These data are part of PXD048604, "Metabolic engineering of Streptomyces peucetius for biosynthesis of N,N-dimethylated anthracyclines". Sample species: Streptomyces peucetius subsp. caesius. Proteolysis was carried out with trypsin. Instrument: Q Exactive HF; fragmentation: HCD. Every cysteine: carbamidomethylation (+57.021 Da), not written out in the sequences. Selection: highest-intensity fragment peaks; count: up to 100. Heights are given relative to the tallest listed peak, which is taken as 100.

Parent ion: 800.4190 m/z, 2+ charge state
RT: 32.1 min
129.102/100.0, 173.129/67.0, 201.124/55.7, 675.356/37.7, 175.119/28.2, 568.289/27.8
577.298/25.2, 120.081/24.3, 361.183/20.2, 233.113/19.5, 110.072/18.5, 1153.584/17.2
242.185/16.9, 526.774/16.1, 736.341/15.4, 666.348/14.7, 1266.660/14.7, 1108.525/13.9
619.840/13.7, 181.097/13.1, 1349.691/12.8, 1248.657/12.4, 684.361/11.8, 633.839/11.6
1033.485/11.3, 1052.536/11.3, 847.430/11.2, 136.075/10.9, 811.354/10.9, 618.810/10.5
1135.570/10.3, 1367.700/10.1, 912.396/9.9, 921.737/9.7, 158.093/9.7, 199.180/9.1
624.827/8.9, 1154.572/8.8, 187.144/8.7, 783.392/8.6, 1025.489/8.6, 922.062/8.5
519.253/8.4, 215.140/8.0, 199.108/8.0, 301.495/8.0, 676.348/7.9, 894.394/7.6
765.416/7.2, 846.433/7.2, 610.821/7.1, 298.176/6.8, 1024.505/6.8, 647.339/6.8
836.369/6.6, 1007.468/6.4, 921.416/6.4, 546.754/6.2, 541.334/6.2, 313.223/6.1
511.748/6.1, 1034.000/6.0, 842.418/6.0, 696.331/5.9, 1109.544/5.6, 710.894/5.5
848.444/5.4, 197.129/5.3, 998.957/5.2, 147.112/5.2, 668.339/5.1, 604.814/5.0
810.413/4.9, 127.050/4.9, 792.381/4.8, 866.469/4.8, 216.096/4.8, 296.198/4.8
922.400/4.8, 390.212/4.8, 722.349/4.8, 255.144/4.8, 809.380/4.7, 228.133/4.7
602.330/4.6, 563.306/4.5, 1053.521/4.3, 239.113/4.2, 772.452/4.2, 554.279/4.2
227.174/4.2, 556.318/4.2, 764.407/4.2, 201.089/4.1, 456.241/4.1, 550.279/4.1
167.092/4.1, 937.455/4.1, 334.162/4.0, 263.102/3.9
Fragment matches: b13-18^2 675.356; b11-18^2 568.289; b11^2 577.298; y2 233.113; imm H 110.072; b11 1153.584; b2 242.185; b10^2 526.774; b12 1266.660; b13-18 1349.691; b12-18 1248.657; b13^2 684.361; b12^2 633.839; b10 1052.536; b11-18 1135.570; b13 1367.700; b12-18^2 624.827; b7 765.416; b5 541.334; b3 313.223; b8 866.469; b3-17 296.198; y3 334.162
Candidate: LKAEVSHTADTITVD
P(correct): 0.98
Precursor mass error: +5.2 ppm
Matched intensity: 29%
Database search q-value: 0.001
From protein: Type I glyceraldehyde-3-phosphate dehydrogenase (gap, A0ABY6I3E6)
Protein positions: 55-69
Observed mass: 1598.823 Da
Peptide ends: one end was not made by the enzyme
Residues whose order the peaks leave open: L1-K2, E4-V5, S6-H7, A9-D10, V14-D15